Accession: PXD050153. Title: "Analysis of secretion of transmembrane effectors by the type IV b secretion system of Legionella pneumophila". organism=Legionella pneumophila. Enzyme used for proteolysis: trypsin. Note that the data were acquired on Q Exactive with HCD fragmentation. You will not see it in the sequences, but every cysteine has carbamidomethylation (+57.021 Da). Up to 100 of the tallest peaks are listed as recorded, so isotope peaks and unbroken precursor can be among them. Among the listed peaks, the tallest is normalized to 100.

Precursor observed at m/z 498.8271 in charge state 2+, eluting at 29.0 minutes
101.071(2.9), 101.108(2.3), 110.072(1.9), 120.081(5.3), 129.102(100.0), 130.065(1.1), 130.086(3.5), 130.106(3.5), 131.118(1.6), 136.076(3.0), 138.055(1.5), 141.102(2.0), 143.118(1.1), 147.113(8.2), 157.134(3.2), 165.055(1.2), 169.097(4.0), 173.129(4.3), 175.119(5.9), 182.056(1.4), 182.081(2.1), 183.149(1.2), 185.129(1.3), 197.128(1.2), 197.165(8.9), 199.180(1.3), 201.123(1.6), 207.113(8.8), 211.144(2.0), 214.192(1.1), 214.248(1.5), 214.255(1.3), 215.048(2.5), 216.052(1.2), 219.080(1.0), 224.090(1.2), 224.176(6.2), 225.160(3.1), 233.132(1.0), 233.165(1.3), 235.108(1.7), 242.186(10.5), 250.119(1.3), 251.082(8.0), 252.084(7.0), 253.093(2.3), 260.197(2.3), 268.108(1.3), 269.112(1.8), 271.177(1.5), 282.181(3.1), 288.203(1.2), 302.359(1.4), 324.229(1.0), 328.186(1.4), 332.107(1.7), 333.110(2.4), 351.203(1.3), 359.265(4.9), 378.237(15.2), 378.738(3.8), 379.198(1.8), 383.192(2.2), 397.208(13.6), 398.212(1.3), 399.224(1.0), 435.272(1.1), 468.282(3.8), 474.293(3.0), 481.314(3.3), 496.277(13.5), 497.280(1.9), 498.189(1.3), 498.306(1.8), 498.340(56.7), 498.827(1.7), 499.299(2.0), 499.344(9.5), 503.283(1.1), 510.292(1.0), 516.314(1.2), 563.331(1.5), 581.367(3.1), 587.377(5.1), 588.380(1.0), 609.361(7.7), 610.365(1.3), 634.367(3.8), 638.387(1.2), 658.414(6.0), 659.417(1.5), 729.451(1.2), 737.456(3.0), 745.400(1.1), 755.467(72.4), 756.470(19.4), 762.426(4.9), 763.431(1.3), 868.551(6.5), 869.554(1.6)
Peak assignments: 147.113: y1 +K, 260.197: y2 +L, 359.265: y3 +V, 474.293: y4 +D, 587.377: y5 +L, 658.414: y6 +A, 755.467: y7 +P, 378.237: y7++, 868.551: y8 +L, 242.186: b2 +KL, 638.387: b6, 737.456: b7 +V, 129.102: y1-H2O, 130.086: y1-NH3, 224.176: b2-H2O, 225.160: b2-NH3, 197.128: b4-NH3++, 101.108: a1, 214.192: a2, 498.827: prec++, 282.181: int LPA, 328.186: int LDV, 397.208: int PALD, 399.224: int ALDV, 496.277: int PALDV, 609.361: int PALDVL, 130.106: y1-H2O iso1, 378.738: y7++ iso1, 398.212: int PALD iso1, 497.280: int PALDV iso1, 588.380: y5 iso1, 610.365: int PALDVL iso1, 659.417: y6 iso1, 756.470: y7 iso1, 869.554: y8 iso1
Ranking:
1. KLPALDVLK, probability 0.99
PTMs: none
Mass error: +1.7 ppm
Share of listed intensity explained: 61%
Bond coverage: 8 of 8
Protein match: Chemiosmotic efflux system protein C-like protein (ceaC, Q8RNQ6)
Residues: 238-246
Measured neutral mass: 995.640 Da